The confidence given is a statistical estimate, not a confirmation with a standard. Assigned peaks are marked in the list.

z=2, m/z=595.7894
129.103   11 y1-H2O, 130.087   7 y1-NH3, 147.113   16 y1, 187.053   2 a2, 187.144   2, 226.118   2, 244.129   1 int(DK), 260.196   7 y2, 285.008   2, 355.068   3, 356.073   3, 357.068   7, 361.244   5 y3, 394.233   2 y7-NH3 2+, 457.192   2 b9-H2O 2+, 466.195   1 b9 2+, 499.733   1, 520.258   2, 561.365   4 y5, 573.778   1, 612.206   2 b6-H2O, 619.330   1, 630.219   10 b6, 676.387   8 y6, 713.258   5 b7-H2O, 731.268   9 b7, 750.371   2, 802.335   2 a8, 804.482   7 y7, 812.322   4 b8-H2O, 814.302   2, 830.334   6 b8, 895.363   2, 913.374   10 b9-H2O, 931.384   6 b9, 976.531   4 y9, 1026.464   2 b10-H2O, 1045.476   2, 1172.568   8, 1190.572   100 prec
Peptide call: C[Pyro-carbamidomethyl]AGDKDTVTIK 75%

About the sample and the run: Species in the dataset: Spodoptera frugiperda and Trichoplusia ni. Sample conditions: strain: High Five; material: cells; extract: tryptic peptides, high pH reversed-phase prefractionated; method: MaxQuant Andromeda peak list, HCD FTMS. Protease used: trypsin. Fragment peaks have been charge-reduced to 1+ wherever their charge could be determined.